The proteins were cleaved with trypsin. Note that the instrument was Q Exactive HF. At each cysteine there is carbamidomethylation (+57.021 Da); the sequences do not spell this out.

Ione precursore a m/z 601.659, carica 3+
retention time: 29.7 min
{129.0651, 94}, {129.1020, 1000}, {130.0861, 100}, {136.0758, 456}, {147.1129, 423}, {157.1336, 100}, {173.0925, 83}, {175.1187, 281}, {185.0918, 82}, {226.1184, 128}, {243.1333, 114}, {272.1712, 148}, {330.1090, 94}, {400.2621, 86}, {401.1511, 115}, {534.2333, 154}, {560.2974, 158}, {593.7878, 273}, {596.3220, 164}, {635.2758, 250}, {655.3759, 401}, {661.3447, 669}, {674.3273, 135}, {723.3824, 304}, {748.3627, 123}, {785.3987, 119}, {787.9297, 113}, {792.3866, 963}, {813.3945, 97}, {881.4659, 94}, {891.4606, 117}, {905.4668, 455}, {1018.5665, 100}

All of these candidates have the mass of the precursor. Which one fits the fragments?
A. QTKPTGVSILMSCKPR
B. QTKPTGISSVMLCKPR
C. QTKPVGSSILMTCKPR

C
Matched b and y ions stand at 6 for A, 5 for B and 8 for C.

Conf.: 99%
Fragment matches:
175.1187,y1
272.1712,y2
400.2621,y3
560.2974,y4
661.3447,y5
723.3824,y13^2
792.3866,y6
881.4659,b9-NH3
905.4668,y7